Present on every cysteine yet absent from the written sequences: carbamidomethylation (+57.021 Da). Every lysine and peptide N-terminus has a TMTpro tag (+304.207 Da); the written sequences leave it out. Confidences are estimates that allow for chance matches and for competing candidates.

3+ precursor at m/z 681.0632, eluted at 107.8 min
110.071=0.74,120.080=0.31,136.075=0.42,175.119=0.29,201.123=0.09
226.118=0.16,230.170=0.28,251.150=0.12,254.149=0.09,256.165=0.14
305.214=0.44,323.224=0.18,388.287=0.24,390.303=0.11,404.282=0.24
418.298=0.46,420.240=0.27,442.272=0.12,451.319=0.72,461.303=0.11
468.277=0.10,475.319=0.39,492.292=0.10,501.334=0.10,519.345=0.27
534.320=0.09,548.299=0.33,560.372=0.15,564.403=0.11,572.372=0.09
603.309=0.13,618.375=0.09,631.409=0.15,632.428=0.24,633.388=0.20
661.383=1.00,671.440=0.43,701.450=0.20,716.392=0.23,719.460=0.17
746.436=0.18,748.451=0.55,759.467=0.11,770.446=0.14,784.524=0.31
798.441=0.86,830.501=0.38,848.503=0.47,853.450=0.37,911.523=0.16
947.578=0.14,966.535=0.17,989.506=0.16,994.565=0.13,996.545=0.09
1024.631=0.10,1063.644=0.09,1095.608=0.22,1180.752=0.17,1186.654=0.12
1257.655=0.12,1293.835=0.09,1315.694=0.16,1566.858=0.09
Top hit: VAPVLYQLHLEALDR (99%)
Modified residues: only the fixed ones | Precursor error: -0.7 ppm | Explained intensity: 30% | Cleavages seen: 11 of 14 | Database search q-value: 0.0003 | Protein match: Extracellular serine/threonine protein kinase FAM20C (Fam20c, Q5MJS3) | Organism: Mus musculus | Observed mass: 2040.168 Da | Residues the ladder does not order: E11-D14
Peak annotations: 175.119 = y1+ | 603.309 = y5+ | 716.392 = y6+ | 853.450 = y7+ | 966.535 = y8+ | 1257.655 = y10+ | 1566.858 = y13+ | 404.282 = b1+ | 475.319 = b2+ | 572.372 = b3+ | 671.440 = b4+ | 784.524 = b5+ | 947.578 = b6+ | 492.292 = QLHL internal | 110.071 = Imm-H | 136.075 = Imm-Y | 305.214 = whole tag

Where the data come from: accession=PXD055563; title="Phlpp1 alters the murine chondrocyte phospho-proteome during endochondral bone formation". Species of origin: Mus musculus. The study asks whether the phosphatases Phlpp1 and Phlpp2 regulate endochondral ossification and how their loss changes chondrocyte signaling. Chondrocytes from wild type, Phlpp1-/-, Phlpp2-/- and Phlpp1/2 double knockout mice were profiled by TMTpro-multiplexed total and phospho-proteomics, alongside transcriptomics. Sample conditions: material: chondrocytes; extract: total protein (unenriched); fraction: 01. Digestion of the proteins employed trypsin. Instrument | Orbitrap Fusion Lumos.